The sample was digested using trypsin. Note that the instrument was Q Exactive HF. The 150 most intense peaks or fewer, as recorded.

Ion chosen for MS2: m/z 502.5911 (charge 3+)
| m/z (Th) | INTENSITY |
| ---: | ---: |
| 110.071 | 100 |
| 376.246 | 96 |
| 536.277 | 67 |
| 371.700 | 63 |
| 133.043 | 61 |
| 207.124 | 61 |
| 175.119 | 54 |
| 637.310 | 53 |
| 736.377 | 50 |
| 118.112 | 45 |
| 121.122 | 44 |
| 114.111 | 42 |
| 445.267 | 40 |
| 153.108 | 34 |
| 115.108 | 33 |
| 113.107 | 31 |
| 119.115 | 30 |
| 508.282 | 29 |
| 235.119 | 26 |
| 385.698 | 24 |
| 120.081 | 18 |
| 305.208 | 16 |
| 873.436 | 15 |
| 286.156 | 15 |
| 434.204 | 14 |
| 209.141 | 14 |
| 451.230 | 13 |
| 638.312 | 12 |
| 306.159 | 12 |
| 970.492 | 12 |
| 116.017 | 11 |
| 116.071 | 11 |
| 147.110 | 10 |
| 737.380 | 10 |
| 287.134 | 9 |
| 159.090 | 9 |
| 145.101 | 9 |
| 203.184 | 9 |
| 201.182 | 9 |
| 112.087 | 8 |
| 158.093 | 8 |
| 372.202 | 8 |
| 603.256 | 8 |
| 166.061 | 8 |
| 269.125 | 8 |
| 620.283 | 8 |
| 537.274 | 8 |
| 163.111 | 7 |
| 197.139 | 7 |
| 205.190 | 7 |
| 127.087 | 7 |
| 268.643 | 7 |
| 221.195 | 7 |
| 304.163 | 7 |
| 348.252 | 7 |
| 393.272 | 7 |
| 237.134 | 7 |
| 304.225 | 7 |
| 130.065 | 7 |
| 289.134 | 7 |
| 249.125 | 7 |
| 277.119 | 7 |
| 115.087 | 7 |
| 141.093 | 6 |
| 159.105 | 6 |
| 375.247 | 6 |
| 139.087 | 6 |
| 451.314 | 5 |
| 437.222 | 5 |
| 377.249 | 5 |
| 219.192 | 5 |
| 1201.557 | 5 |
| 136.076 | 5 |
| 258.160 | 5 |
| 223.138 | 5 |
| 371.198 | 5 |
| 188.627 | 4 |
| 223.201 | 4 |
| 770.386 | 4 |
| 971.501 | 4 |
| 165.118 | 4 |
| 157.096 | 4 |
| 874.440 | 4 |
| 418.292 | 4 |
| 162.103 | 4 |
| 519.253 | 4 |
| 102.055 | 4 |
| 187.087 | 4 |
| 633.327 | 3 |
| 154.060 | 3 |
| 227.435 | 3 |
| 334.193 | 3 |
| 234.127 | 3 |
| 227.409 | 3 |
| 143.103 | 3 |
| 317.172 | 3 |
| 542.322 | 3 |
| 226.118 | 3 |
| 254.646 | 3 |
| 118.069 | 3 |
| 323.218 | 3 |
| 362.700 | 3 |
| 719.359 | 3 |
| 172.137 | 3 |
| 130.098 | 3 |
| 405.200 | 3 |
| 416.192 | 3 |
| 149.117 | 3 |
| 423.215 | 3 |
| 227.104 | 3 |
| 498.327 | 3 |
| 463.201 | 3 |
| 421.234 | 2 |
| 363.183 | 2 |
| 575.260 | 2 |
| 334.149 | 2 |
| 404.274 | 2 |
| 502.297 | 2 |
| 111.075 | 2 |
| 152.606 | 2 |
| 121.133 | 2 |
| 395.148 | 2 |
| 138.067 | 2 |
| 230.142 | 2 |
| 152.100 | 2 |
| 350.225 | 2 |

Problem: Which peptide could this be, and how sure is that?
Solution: (+304.21)-AC(+57.02)PHVWFER (99%)

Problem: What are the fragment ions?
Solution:
imm E	102.055
imm H	110.071
imm H+i	111.075
imm R-17	112.087
reporter ion	113.107
reporter ion	114.111
reporter ion	115.108
reporter ion	118.112
reporter ion	119.115
reporter ion	121.122
imm C(cam)	133.043
y1-17	158.093
imm W	159.090
y1	175.119
int(PH-28)	207.124
int(HV-28)	209.141
y3(2+)	226.118
int(PH)	235.119
int(HV)	237.134
int(FE-28)	249.125
int(FE)	277.119
y2-18	286.156
y2-17	287.134
y2	304.163
a1	348.252
b1	376.246
b1+i	377.249
b4(2+)	385.698
int(C(+57.02)PH)	395.148
int(HVW)	423.215
y3-17	434.204
y6(2+)	437.222
y3	451.230
a2	508.282
b2	536.277
y4-17	620.283
b3	633.327
y4	637.310
y4+i	638.312
y5-17	719.359
y5	736.377
y5+i	737.380
b4	770.386
y6	873.436
y6+i	874.440
y7	970.492
y7+i	971.501

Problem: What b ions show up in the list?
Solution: b1, b2, b3 and b4.

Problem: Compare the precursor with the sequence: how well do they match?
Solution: Calculated m/z 502.5923 implies an error of -2.5 ppm.